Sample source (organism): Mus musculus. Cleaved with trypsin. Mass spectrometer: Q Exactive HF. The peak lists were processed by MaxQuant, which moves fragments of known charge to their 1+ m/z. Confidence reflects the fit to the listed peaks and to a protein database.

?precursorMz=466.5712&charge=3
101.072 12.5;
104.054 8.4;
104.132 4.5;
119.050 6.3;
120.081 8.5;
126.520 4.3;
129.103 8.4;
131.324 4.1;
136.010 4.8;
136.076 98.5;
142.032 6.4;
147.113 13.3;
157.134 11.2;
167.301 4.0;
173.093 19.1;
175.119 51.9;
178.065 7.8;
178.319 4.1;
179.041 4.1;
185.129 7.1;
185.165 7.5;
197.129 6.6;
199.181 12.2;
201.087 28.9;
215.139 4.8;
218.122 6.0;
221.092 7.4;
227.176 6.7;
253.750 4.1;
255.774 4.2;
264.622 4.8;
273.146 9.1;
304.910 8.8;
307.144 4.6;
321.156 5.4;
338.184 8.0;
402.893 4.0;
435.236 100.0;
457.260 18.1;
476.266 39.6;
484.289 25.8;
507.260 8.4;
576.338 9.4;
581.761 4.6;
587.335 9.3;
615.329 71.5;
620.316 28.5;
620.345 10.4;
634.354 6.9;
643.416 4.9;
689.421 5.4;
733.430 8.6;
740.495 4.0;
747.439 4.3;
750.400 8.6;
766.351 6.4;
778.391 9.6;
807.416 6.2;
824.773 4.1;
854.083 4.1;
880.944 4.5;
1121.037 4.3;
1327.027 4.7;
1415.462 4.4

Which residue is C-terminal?
Arginine, written R.

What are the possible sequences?
DRVLMYGQPYR
Match probability: 99%
Not ruled out: none

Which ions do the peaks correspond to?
{"101.072": "immonium Q", "104.054": "immonium M", "136.076": "immonium Y", "175.119": "y1", "218.122": "y3++", "221.092": "internal YG", "321.156": "y2-NH3", "338.184": "y2", "435.236": "y3", "484.289": "b4", "587.335": "a5", "615.329": "b5", "620.316": "y5", "750.400": "a6", "766.351": "y6-NH3", "778.391": "b6"}

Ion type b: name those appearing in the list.
b4, b5 and b6.

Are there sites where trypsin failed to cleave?
Total missed: 1 (after R2).